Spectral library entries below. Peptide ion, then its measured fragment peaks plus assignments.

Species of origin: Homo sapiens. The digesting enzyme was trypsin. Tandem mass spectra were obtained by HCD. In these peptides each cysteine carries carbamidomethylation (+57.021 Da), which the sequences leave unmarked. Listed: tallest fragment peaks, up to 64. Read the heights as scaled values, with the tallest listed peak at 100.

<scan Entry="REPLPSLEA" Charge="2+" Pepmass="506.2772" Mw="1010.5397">
<mz_array>101.071 102.055 104.053 110.071 112.087 120.081 127.087 129.102 130.086 136.075 143.082 143.118 147.112 155.081 157.097 167.081 171.076 173.128 175.119 183.077 183.149 185.092 187.144 201.087 201.124 215.139 219.098 226.813 233.164 243.134 244.166 246.145 247.144 261.158 280.165 286.151 297.173 329.191 331.684 332.182 340.689 374.229 427.219 442.239 468.293 496.287 516.265 612.308 635.348 652.375 662.362 680.372 719.353 748.432 752.328 763.443 765.389 765.461 775.446 793.386 793.456 797.379 879.385 922.496</mz_array>
<intensity_array>7 42 4 15 4 17 20 18 5 13 8 6 8 9 5 13 9 4 8 3 6 7 14 81 3 8 11 5 4 17 5 4 3 4 6 5 6 4 11 5 8 9 10 8 22 79 8 8 3 10 80 100 6 5 3 6 3 69 3 5 76 6 6 8</intensity_array>
<assignment>"" "E immonium" "" "" "R-NH3 immonium" "" "" "" "" "" "" "" "" "" "internal PS-CO" "internal PS-H2O" "" "internal SL-CO" "" "" "" "internal PS" "" "y2-H2O" "internal SL" "internal LE-CO" "y2" "" "" "internal LE" "" "" "" "" "" "b2" "b5^2+" "" "b6-H2O^2+" "y3" "b6^2+" "" "internal PSLE" "" "a4" "b4" "y5" "" "" "a6" "b6-H2O" "b6" "" "" "" "" "" "a7" "b7-H2O" "" "b7" "" "" "b8"</assignment>
</scan>
How sure: very strong

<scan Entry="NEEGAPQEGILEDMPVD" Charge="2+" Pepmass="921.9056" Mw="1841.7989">
<mz_array>102.055 110.072 129.102 136.076 159.092 169.097 169.133 171.076 187.144 188.103 197.128 198.087 212.103 215.139 216.098 226.118 233.113 244.092 262.085 279.133 284.158 311.171 312.155 329.181 330.165 340.162 350.171 355.160 358.160 373.136 385.220 411.197 412.182 430.157 461.205 497.270 501.191 525.267 572.219 602.314 638.352 643.256 689.324 715.398 741.319 767.389 779.362 828.480 854.359 882.418 937.447 944.427 945.431 967.450 1013.454 1025.456 1115.532 1153.525 1201.568 1202.573 1342.605 1364.618 1382.598 1466.660</mz_array>
<intensity_array>5 7 9 15 9 5 50 5 5 8 56 6 5 5 20 14 7 11 21 52 9 11 6 8 100 10 5 15 10 6 5 11 8 6 7 7 14 8 6 17 5 7 6 5 5 6 10 5 5 22 5 7 9 9 6 8 6 13 8 11 6 7 7 5</intensity_array>
<assignment>"E immonium" "" "" "" "" "" "" "" "" "" "" "" "" "" "a2" "internal GAP" "y2" "b2" "" "" "" "" "y3-H2O" "" "y3" "" "" "internal PQE" "internal LED" "b3" "" "" "internal PQEG" "b4" "y4" "" "b5" "internal PQEGI" "" "" "internal PQEGIL" "" "" "" "" "" "" "" "" "" "" "" "" "" "" "b10" "" "" "" "" "y12" "" "b13" ""</assignment>
</scan>
How sure: very strong